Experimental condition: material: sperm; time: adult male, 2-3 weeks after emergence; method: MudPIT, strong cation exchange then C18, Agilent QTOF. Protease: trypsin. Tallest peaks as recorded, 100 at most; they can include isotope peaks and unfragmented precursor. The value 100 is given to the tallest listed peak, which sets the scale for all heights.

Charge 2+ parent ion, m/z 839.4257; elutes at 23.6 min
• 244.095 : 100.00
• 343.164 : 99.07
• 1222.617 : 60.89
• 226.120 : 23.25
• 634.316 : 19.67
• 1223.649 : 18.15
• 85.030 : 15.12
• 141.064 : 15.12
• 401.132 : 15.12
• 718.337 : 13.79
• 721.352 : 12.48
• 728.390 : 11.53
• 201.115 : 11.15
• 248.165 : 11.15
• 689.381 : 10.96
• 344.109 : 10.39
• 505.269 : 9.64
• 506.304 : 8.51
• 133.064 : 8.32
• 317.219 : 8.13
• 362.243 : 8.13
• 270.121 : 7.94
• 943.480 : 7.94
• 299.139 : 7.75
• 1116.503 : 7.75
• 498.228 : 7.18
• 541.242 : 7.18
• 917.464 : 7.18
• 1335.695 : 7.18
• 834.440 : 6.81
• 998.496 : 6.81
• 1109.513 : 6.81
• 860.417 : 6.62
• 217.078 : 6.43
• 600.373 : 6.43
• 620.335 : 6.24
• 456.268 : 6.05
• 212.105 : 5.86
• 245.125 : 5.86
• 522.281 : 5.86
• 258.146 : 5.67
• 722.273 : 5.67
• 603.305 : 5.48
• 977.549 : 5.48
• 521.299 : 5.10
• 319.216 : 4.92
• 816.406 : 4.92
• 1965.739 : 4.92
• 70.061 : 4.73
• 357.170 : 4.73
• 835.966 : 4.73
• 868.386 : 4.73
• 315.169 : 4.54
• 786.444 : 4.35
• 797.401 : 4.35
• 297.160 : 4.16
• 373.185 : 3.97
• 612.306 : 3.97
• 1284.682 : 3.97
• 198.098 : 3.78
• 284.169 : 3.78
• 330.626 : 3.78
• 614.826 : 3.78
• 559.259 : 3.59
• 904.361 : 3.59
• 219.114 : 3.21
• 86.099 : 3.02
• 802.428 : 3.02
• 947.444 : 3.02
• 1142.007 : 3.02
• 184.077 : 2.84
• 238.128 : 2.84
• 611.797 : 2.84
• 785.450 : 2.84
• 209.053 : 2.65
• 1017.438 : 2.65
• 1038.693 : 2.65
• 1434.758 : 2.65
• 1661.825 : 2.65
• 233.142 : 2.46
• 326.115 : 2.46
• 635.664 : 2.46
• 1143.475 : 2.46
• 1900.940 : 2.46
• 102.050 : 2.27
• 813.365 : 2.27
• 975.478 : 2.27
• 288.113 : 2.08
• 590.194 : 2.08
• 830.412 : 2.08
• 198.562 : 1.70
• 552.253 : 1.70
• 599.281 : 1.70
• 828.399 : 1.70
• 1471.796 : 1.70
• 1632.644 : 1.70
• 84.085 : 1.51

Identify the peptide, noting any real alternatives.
{"DQVLPQYLSEWATK": "secure, 99%"}

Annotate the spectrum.
248.165 is y2 | 505.269 is y4 | 634.316 is y5 | 721.352 is y6 | 834.440 is y7 | 1222.617 is y10 | 611.797 is y10^2+ | 1335.695 is y11 | 1434.758 is y12 | 244.095 is b2 | 343.164 is b3 | 816.406 is y7-H2O | 603.305 is y10-NH3^2+ | 315.169 is a3 | 830.412 is precursor-H2O^2+ | 217.078 is int. SE | 226.120 is int. PQ | 718.337 is int. PQYLSE | 86.099 is imm L/I | 612.306 is y10^2+ isotope

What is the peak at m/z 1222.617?
The identity of the m/z 1222.617 peak is y10: the last 10 residues (PQYLSEWATK), charge 1+.

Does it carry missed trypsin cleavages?
Zero missed sites.